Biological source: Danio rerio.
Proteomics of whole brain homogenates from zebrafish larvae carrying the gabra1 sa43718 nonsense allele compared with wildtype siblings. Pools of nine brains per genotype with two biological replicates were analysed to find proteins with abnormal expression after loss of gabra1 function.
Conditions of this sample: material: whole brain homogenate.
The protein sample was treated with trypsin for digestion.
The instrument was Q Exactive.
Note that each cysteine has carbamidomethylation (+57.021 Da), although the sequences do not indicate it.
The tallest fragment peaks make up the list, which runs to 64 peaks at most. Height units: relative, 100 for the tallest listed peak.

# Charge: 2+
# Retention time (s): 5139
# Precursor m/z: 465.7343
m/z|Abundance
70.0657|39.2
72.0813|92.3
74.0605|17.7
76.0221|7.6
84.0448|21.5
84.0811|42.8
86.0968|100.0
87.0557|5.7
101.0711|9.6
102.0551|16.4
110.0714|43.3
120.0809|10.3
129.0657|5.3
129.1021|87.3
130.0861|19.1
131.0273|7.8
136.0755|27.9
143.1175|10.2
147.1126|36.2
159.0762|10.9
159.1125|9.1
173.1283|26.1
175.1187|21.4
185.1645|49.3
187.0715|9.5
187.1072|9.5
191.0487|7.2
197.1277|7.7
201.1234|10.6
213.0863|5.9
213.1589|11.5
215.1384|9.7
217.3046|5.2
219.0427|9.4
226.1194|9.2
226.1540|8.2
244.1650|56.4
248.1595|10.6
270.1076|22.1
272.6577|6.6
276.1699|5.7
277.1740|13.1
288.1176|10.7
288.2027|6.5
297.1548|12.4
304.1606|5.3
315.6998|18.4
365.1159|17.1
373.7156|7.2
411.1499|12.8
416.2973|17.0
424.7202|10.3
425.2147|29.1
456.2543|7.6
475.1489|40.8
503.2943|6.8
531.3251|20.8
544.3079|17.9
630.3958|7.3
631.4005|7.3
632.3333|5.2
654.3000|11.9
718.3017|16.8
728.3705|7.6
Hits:
1. LVPDM(+15.99)DPK 0.90
Monoisotopic mass: 929.4528 Da
Intensity explained: 49%
Species: Danio rerio
Neutral mass: 929.454 Da
Order taken from the database: L1-V2, P3-D6
Assignments: 147.11 (y1), 244.17 (y2), 718.30 (y6), 213.16 (b2), 129.10 (y1-18), 130.09 (y1-17), 226.15 (y2-18), 185.16 (a2), 475.15 (int PDM(+15.99)D), 70.07 (imm P), 72.08 (imm V), 84.08 (imm K-17), 86.10 (imm L/I)